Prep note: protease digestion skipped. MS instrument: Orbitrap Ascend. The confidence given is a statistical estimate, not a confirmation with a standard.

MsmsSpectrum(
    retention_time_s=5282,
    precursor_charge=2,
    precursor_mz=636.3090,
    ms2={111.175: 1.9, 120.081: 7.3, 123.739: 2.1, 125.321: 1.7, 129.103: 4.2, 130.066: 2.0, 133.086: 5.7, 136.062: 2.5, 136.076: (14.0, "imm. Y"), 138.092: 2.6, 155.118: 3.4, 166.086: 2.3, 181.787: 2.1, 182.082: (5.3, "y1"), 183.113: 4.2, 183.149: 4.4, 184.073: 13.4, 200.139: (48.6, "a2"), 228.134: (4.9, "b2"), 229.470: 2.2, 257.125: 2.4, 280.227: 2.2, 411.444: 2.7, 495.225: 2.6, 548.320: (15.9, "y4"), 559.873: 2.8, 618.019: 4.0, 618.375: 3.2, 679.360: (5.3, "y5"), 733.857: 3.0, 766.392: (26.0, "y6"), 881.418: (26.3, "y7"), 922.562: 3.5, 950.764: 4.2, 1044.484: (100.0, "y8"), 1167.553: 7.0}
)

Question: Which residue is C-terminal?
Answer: Y, tyrosine.

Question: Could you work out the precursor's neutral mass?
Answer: 1270.603 Da, found by subtracting 1.00728 from the m/z and multiplying the difference by 2.

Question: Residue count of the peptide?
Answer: 10 residues.

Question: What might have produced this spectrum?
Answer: NIYDSMPLRY
ID confidence: very strong
Alternative assignments: n/a

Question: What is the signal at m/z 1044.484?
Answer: The peak at m/z 1044.484 comes from y8, that is, the last 8 residues (YDSMPLRY), charge 1+.

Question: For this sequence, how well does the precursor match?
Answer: The m/z calculates to 636.3081, so the error is +1.4 ppm.